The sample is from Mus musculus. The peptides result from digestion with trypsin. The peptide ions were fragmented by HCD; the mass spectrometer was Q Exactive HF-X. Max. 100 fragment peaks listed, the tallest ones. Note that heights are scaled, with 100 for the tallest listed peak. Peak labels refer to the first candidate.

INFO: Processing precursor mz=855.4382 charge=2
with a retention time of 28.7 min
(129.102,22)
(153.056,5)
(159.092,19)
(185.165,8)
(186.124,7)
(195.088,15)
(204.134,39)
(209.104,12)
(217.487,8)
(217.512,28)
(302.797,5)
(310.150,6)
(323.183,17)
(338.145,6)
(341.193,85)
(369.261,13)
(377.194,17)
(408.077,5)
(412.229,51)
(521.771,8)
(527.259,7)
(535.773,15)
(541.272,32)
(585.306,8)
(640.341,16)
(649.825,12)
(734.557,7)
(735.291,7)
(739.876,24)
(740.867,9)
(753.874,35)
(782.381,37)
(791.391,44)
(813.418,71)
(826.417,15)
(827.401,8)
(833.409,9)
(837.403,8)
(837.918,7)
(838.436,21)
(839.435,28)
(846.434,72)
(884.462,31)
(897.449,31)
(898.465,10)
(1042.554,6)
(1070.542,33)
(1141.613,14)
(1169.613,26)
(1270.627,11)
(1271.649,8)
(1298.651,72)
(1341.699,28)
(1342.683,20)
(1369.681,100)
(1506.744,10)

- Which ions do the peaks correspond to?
  204.134 y2 +GK, 341.193 y3 +H, 412.229 y4 +A, 541.272 y5 +E, 640.341 y6 +V, 826.417 y7 +W, 897.449 y8 +A, 369.261 b3 +IVR, 813.418 b8, 884.462 b9 +A, 1070.542 b10 +W, 535.773 b10++, 1169.613 b11 +V, 585.306 b11++, 1298.651 b12 +E, 649.825 b12++, 1369.681 b13 +A, 1506.744 b14 +H, 753.874 b14++, 782.381 b15++ +G, 129.102 y1-H2O, 186.124 y2-H2O, 323.183 y3-H2O, 527.259 b10-NH3++, 185.165 a2, 1141.613 a11, 846.434 precursor-H2O++, 195.088 int(HG), 209.104 int(AH), 338.145 int(EAH), 159.092 immonium W

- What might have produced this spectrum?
  #1 IVRASNGDAWVEAHGK 0.99

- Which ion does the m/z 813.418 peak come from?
  The peak at m/z 813.418 is the ion b8, which here means the first 8 residues (IVRASNGD), charge 1+.

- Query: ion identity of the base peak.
  m/z 1369.681: b13, the first 13 residues (IVRASNGDAWVEA), charge 1+.

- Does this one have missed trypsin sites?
  1: after R3.